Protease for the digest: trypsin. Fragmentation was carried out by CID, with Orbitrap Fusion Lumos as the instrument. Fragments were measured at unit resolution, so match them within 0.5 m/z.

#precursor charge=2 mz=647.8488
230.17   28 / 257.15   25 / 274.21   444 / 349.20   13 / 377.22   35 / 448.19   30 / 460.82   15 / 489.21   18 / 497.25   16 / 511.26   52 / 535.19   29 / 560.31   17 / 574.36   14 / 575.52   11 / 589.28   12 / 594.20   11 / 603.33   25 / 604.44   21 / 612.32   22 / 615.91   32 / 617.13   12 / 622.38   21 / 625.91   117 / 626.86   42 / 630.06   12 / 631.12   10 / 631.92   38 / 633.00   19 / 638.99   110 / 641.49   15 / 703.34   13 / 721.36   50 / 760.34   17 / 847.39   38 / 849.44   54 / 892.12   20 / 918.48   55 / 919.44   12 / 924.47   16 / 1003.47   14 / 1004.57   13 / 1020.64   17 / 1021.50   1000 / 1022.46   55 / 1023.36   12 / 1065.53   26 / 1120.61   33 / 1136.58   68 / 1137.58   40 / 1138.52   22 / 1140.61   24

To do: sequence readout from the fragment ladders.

Precursor: m/z 647.8488; charge: 2+; neutral mass: 1293.683 Da.

y ladder as read from the C-terminus, with water plus a proton (19.018) as the base:
y2 274.21: +255.19 = maybe R + V; order not shown
y? 847.39: +573.18 = an open gap
y? 918.48: +71.09 = A
Spacing between the final y ion and MH+: 376.21 = F with the terminal +229.16

The b ladder begins at 1.007 (a proton) and is read from the N-terminus:
b1 377.22: +376.21 = F with the terminal +229.16
b2 448.19: +70.97 = A
b3 535.19: +87.00 = S
b4 622.38: +87.19 = S
b5 721.36: +98.98 = V
b6 849.44: +128.08 = Q
b8 1021.50: +172.06 = maybe A + T, or D + G; order not shown
b9 1120.61: +99.11 = V
Gap from the last b ion to MH+ - H2O: 156.07 = R

Putting the steps together: [TMT6plex]-FASSVQ<gap 172.06>VR. This is not a full sequence.

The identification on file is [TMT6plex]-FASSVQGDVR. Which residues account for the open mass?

GD weighs 172.048, for the gap of 172.06.
Total: 1293.688 Da calculated, 1293.683 Da from the precursor.

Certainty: 99%
Fragment assignments: y2 274.21, y8 847.39, y9 918.48, b1 377.22, b2 448.19, b3 535.19, b4 622.38, b5 721.36, b6 849.44, b8 1021.50, b9 1120.61, y2-NH3 257.15, prec-H2O²⁺ 638.99, y9 iso1 919.44, b8 iso1 1022.46